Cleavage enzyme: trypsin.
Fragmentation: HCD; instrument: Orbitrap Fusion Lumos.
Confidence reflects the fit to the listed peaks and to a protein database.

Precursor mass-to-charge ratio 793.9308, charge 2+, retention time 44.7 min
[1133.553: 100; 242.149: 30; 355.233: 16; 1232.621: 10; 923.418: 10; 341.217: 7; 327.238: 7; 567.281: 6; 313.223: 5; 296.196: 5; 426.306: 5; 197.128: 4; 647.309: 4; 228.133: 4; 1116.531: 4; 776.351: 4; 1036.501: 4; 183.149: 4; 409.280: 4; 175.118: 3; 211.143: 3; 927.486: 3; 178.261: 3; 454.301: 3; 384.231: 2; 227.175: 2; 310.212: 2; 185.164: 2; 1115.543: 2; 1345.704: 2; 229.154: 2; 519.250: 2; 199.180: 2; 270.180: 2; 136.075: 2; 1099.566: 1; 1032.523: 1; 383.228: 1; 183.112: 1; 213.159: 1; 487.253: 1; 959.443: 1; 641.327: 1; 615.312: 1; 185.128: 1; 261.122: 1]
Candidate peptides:
* GALLVPLFEQSQER (prob. 0.99)
Modified residues: none; Calculated mass: 1585.8464 Da; Explained intensity: 83%; Order not fixed by the main ion series: G1-L3, S11-E13
Ion assignments: y1 (175.12), internal-PL-CO (183.15), internal-AL (185.13), internal-LV-CO (185.16), internal-VP (197.13), internal-LL-CO (199.18), internal-PL (211.14), internal-LV (213.16), internal-LL (227.18), b3 (242.15), internal-LVP (310.21), a4 (327.24), b4 (355.23), a5 (426.31), b5 (454.30), internal-PLFE (487.25), y4 (519.25), y9^2+ (567.28), internal-PLFEQ (615.31), y5 (647.31), y6 (776.35), y7 (923.42), y8 (1036.50), y9-H2O (1115.54), y9-NH3 (1116.53), y9 (1133.55), y10 (1232.62), y11 (1345.70)